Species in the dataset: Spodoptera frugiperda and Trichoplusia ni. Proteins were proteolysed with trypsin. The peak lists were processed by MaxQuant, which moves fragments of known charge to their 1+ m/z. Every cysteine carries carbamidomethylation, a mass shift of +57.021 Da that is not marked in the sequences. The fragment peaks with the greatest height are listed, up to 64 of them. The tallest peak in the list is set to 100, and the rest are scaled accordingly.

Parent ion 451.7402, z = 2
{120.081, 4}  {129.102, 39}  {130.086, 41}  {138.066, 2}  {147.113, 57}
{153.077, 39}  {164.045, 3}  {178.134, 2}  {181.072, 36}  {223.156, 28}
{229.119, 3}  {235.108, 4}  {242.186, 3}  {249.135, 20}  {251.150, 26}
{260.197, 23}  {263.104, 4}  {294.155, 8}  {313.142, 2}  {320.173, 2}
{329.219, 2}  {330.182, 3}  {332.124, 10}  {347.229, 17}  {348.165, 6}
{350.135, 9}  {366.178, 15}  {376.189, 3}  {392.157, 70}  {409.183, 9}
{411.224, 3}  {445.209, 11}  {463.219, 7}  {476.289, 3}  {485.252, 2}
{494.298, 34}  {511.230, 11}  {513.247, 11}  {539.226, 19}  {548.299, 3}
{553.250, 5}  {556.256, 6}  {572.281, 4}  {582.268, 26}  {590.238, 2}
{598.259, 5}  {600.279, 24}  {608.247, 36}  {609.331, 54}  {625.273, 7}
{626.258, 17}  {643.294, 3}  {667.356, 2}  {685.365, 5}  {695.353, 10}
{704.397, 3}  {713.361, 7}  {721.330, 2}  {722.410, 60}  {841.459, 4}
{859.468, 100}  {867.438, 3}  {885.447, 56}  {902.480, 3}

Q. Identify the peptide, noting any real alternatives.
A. (+43.01)-HIDFSLK [fairly high, 90%]

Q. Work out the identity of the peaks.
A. [(120.081, "imm(F)"), (129.102, "y1-H2O"), (130.086, "y1-NH3"), (147.113, "y1"), (153.077, "a1"), (181.072, "b1"), (242.186, "y2-H2O"), (260.197, "y2"), (294.155, "b2"), (313.142, "b5-H2O++"), (329.219, "y3-H2O"), (332.124, "internal DFS-H2O"), (347.229, "y3"), (350.135, "internal DFS"), (376.189, "internal IDF"), (409.183, "b3"), (463.219, "internal IDFS"), (476.289, "y4-H2O"), (494.298, "y4"), (556.256, "b4"), (609.331, "y5"), (625.273, "b5-H2O"), (704.397, "y6-H2O"), (722.410, "y6"), (902.480, "parent")]

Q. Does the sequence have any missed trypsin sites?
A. No missed cleavages.